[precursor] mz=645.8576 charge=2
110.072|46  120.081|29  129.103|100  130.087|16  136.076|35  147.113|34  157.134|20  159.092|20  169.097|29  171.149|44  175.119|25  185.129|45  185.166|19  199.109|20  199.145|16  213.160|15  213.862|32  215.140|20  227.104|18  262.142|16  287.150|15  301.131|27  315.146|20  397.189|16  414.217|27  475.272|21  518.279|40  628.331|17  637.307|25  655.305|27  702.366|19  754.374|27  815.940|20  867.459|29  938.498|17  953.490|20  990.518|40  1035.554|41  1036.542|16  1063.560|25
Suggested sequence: ALAPALVETYSR (secure)
Chemical formula: C58H95N15O18; Calculated mass: 1289.6980 Da; Precursor mass error: +2.1 ppm; Intensity explained: 28%; Cleavages seen: 7 of 11; Source protein: Mediator of RNA polymerase II transcription subunit 23 (med23, Q5RIW8); Protein positions: 558-569; Protein's organism: Danio rerio; Order not shown by the fragments: A1-L2, E8-S11
Annotation: {"136.076": "immonium Y", "157.134": "a2+", "175.119": "y1+", "185.129": "b2+", "518.279": "y9++", "655.305": "y5+", "754.374": "y6+", "867.459": "y7+", "938.498": "y8+", "1035.554": "y9+"}

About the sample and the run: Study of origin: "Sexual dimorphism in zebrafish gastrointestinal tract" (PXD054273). In terms of species, the sample is from Danio rerio. Recorded for this sample: material: gastrointestinal tract. The enzyme used for digestion was trypsin. Run on Q Exactive HF, fragmented with HCD.